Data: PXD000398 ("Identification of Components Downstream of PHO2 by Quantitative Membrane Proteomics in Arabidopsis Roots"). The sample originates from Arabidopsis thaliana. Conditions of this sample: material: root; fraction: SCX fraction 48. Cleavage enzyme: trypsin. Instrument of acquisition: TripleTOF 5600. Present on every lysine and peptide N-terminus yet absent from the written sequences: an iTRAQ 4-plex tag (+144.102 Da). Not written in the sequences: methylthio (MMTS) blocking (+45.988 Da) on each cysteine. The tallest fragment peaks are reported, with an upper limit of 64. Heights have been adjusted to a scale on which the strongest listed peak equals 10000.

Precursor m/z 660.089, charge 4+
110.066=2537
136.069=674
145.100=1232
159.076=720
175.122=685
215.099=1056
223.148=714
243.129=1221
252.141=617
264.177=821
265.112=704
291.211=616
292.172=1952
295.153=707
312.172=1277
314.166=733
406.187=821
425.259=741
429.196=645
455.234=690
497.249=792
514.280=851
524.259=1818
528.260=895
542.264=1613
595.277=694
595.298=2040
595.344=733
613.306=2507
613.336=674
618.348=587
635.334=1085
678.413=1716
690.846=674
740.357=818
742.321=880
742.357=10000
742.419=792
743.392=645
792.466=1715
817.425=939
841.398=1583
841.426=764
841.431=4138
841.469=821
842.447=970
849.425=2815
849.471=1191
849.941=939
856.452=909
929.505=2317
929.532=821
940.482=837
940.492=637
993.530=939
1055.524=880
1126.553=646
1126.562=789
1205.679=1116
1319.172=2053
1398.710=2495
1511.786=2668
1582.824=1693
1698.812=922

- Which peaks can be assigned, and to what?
  175.12 -> y1 | 312.17 -> y2 | 425.26 -> y3 | 856.45 -> y7 | 497.25 -> y8^2+ | 635.33 -> y10^2+ | 1398.71 -> y11 | 1511.79 -> y12 | 1582.82 -> y13 | 849.43 -> y14^2+ | 455.23 -> b2 | 542.26 -> b3 | 613.31 -> b4 | 742.36 -> b5 | 841.43 -> b6 | 940.49 -> b7 | 1055.52 -> b8 | 1126.55 -> b9 | 295.15 -> y2-17 | 929.51 -> y8-64 | 690.85 -> y11-18^2+ | 817.43 -> y14-64^2+ | 524.26 -> b3-18 | 595.30 -> b4-18 | 514.28 -> a3 | 1319.17 -> precursor^2+ | 159.08 -> internal-SA | 429.20 -> internal-DALE | 528.26 -> internal-YIHN

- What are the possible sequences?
  FYSAEVVDALEYIHNM(ox)GLIHR (0.99)

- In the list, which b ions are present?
  b2, b3, b4, b5, b6, b7, b8 and b9.